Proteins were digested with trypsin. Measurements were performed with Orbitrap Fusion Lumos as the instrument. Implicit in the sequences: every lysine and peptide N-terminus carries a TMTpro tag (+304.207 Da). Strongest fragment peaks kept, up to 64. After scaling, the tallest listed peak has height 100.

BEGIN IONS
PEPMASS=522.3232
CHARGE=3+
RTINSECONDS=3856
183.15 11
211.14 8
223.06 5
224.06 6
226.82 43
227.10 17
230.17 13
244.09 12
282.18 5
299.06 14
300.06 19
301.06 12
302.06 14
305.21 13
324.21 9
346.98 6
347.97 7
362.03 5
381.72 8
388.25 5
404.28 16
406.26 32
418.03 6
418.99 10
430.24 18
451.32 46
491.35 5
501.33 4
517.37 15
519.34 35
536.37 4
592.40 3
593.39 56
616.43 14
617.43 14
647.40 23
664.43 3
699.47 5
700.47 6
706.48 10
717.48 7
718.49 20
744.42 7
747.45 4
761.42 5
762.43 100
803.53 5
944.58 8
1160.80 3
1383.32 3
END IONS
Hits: {"TIQDPLAAK": "99%"}
Modifications: only the fixed ones
Molecular formula: C58[13C]14H123N13[15N]4O20
Calculated mass: 1563.9481 Da
Intensity explained: 52%
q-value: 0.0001
Neutral mass: 1563.948 Da
Residues whose order the peaks leave open: none
Fragment assignments: 451.32 is y1, 593.39 is y3, 706.48 is y4, 803.53 is y5, 406.26 is b1, 519.34 is b2, 647.40 is b3, 762.43 is b4, 501.33 is b2-H2O, 744.42 is b4-H2O, 491.35 is a2, 183.15 is int PL-CO, 211.14 is int PL, 244.09 is int QD, 282.18 is int PLA, 305.21 is whole tag